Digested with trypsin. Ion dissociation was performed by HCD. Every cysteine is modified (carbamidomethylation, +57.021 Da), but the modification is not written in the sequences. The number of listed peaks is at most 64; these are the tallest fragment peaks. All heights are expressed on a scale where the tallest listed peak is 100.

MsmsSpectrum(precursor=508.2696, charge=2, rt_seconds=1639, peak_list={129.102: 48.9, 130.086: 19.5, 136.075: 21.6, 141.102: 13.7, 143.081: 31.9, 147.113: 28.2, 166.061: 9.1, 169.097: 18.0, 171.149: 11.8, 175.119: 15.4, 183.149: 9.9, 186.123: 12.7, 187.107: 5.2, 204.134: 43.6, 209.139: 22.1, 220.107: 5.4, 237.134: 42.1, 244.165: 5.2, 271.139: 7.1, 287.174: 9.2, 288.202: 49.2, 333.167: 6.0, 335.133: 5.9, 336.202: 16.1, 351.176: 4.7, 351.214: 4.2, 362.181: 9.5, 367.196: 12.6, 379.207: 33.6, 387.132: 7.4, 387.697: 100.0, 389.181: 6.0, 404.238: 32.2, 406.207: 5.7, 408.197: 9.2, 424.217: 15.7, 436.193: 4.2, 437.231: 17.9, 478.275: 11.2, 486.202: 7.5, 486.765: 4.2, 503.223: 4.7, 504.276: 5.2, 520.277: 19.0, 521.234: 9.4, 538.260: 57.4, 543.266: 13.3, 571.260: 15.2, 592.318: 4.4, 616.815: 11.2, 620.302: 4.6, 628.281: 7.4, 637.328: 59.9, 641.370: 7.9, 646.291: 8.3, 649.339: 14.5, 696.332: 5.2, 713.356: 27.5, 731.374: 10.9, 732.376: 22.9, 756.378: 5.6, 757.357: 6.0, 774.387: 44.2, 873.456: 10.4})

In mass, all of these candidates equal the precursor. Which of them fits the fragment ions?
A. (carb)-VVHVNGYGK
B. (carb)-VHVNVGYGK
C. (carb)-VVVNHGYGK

Candidate A: (carb)-VVHVNGYGK. Matched b and y ions by option: 15 for A, 11 for B and 11 for C.

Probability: 0.99
Matched peaks: y1-H2O at 129.10; y1-NH3 at 130.09; imm. Y at 136.08; b1 at 143.08; y1 at 147.11; y2-H2O at 186.12; y2-NH3 at 187.11; y2 at 204.13; VH-CO internal at 209.14; VH internal at 237.13; VNG internal at 271.14; NGY internal at 335.13; VHV internal at 336.20; HVN internal at 351.18; a3 at 351.21; y3 at 367.20; b3 at 379.21; y7^2 at 387.70; y4-H2O at 406.21; HVNG internal at 408.20; y4 at 424.22; y8^2 at 437.23; b4 at 478.28; y5-NH3 at 521.23; y5 at 538.26; b5 at 592.32; y6-NH3 at 620.30; y6 at 637.33; b6 at 649.34; y7-NH3 at 757.36; y7 at 774.39; y8 at 873.46